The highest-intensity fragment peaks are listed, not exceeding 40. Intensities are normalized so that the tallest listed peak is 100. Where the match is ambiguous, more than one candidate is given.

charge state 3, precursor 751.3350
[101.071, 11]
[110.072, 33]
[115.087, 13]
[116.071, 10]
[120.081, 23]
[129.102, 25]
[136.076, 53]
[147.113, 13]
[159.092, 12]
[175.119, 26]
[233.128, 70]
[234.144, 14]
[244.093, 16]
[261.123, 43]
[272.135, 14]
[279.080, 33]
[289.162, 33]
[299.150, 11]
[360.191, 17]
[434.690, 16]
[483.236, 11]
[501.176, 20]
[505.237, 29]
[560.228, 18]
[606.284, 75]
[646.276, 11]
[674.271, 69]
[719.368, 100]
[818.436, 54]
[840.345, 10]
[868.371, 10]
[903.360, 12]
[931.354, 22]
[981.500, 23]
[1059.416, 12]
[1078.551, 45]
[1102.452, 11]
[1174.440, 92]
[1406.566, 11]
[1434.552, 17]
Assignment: C[+39.9949]YPRNPC[+57.0215]QDPYVLTSENR (prob. 0.70)
Peak identities: 719.368: y6; 1174.440: b9; 606.284: y5; 233.128: int. YP-CO; 674.271: b5; 818.436: y7; 136.076: imm. Y; 1078.551: y9; 261.123: int. YP; 289.162: y2; 279.080: a2; 505.237: y4; 175.119: y1; 981.500: y8; 931.354: b7; 501.176: int. PC[+57.0215]QD; 560.228: b4; 1434.552: b11; 360.191: y6++; 244.093: int. QD; 272.135: y2-NH3; 1059.416: b8; 903.360: a7; 1406.566: a11; 101.071: imm. Q; 646.276: a5

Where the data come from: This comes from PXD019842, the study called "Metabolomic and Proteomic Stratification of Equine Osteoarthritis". The origin of the sample is Equus caballus. The digest was prepared with trypsin. Run on Q Exactive.